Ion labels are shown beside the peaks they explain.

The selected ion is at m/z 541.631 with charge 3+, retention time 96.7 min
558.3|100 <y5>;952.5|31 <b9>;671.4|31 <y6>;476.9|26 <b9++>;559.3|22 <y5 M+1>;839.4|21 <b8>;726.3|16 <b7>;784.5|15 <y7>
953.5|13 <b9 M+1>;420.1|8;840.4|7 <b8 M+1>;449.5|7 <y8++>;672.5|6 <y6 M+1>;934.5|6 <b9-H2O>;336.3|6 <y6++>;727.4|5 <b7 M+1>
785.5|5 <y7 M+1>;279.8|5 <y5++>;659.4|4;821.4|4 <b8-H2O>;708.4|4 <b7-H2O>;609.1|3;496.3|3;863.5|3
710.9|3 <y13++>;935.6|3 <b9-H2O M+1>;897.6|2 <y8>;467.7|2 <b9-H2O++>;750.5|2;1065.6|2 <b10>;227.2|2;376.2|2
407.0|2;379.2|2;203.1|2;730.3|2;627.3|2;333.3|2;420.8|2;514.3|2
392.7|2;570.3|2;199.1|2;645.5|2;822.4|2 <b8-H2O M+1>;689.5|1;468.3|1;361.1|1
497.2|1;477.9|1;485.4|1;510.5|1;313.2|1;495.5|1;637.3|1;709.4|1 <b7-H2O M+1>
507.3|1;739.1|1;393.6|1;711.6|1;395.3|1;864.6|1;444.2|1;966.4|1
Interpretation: SDGFYGVLLLPQSVK, 0.99
Elemental formula: C76H119N17O22 | Monoisotopic mass: 1621.8716 Da | Intensity explained: 83% | Bonds covered: 5 of 14 | Observed mass: 1621.871 Da

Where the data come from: The study's record names Mesomycoplasma hyopneumoniae 232 and Mycoplasma feriruminatoris. Sample details: strain: 232; material: cells; medium: Hayflick medium without glucose with 0.5% sodium pyruvate; time: 48 h growth. The digestion used trypsin. Instrument: LTQ Orbitrap Velos (fragmentation by CID). Fragment tolerance: 0.5 m/z.